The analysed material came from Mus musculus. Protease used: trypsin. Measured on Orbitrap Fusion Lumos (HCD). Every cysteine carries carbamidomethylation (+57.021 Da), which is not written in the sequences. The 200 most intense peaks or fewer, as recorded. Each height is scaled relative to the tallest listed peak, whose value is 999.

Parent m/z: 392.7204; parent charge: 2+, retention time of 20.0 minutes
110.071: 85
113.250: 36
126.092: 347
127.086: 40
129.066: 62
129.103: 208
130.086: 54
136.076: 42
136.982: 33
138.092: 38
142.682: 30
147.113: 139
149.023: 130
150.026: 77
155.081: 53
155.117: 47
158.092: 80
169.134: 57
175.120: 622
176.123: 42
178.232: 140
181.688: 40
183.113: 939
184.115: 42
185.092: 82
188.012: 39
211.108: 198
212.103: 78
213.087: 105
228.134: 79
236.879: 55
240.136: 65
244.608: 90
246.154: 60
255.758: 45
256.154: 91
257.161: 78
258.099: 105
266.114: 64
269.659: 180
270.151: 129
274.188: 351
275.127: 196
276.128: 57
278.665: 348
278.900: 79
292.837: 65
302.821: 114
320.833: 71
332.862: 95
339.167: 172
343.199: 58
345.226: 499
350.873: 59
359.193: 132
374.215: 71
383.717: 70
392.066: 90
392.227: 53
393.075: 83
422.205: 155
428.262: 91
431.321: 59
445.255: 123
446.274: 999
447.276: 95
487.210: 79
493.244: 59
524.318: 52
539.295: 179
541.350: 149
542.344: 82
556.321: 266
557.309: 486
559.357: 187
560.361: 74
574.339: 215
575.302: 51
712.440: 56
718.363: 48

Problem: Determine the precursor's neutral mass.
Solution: The neutral mass is 783.426 Da, from (m/z − 1.00728) × 2.

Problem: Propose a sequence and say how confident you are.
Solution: {"SPPGTAVR": 0.95}

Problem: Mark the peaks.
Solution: [(175.120, "y1 +R"), (274.188, "y2 +V"), (345.226, "y3 +A"), (446.274, "y4 +T"), (185.092, "b2 +SP"), (339.167, "b4 +PG"), (158.092, "y1-17"), (257.161, "y2-17"), (428.262, "y4-18"), (422.205, "b5-18"), (493.244, "b6-18"), (383.717, "precursor-18^2"), (176.123, "y1 13C"), (447.276, "y4 13C")]